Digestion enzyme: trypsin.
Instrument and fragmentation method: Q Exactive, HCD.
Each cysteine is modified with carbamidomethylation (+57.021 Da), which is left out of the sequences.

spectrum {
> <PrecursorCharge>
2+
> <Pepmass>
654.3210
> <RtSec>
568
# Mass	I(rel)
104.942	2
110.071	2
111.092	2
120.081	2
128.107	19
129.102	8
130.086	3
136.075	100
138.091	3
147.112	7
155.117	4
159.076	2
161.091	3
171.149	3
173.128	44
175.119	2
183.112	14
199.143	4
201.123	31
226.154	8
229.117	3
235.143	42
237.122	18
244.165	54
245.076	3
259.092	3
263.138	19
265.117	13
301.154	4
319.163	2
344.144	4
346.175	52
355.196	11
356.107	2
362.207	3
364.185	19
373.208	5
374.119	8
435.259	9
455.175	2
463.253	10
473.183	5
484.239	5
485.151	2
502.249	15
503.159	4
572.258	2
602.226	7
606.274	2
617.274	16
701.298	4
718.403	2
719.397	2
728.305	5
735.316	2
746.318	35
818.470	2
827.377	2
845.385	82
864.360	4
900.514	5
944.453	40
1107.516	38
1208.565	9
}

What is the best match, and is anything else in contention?
VTYVVEDEEPK
Chance of being right: 99%

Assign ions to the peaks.
y1-H2O+ at 129.102; y1-NH3+ at 130.086; immonium Y at 136.075; y1+ at 147.112; int(VV-CO) at 171.149; a2+ at 173.128; b2-H2O+ at 183.112; int(VV) at 199.143; b2+ at 201.123; y2-H2O+ at 226.154; int(VE) at 229.117; int(YV-CO) at 235.143; int(TY-CO) at 237.122; y2+ at 244.165; int(ED) at 245.076; int(EE) at 259.092; int(YV) at 263.138; int(TY) at 265.117; int(VED) at 344.144; b3-H2O+ at 346.175; y3-H2O+ at 355.196; int(EDE-H2O) at 356.107; int(YVV) at 362.207; b3+ at 364.185; y3+ at 373.208; int(EDE) at 374.119; a4+ at 435.259; b4+ at 463.253; int(VEDE) at 473.183; y4-H2O+ at 484.239; y4+ at 502.249; int(EDEE) at 503.159; y5+ at 617.274; y6-H2O+ at 728.305; y6+ at 746.318; y7-H2O+ at 827.377; y7+ at 845.385; y8+ at 944.453; y9+ at 1107.516; y10+ at 1208.565

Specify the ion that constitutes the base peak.
The ion immonium Y accounts for m/z 136.075: the immonium ion of tyrosine.

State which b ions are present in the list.
b2, b3 and b4.